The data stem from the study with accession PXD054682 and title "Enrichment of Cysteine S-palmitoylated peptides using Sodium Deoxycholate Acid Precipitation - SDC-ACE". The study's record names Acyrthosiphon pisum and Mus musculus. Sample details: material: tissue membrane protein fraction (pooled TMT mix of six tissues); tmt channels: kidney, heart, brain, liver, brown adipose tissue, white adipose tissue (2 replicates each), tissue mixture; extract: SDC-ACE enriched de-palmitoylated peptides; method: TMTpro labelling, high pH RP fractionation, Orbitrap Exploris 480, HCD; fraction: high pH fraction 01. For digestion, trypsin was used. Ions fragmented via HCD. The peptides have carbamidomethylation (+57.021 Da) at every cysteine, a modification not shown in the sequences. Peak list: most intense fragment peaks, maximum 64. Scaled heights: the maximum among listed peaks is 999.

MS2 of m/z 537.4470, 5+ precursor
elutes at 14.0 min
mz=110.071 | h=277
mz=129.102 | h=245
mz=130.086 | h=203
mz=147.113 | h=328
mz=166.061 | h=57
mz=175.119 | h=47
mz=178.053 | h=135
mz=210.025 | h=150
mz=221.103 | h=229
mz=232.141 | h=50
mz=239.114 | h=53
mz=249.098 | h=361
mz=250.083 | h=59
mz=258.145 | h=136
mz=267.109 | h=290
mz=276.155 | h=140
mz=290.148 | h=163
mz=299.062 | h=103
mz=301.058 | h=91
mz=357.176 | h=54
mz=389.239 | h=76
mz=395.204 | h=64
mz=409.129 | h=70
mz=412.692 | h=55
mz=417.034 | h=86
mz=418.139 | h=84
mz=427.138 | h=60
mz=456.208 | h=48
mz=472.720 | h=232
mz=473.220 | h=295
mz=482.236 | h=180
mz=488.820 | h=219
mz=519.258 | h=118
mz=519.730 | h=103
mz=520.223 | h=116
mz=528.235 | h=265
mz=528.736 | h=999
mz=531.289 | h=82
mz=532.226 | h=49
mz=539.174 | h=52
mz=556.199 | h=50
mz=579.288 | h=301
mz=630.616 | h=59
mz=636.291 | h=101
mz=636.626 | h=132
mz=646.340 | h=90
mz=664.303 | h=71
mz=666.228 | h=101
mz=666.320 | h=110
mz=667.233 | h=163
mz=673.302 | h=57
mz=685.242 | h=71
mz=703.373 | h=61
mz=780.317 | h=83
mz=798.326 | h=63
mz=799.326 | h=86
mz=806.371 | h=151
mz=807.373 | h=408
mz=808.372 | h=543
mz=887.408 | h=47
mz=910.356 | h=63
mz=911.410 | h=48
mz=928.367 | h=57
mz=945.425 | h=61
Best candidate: GRHGSGSGQSPGHGQ[+0.9840]RGSGSGQSPSYGR, toss-up, 60%; GRHGSGSGQSPGHGQRGSGSGQ[+0.9840]SPSYGR, long shot, 20%
Positional isomers that this scan does not fully resolve.
Peak annotations for the leading candidate: 579.288 y5 | 110.071 immonium H | 482.236 y4 | 290.148 y5 2+ | 806.371 b9-H2O | 666.320 y6 | 395.204 y3 | 945.425 b21 2+ | 630.616 b21 3+ | 673.302 b22 3+ | 412.692 b9 2+ | 232.141 y2 | 911.410 b10 | 456.208 b10 2+ | 175.119 y1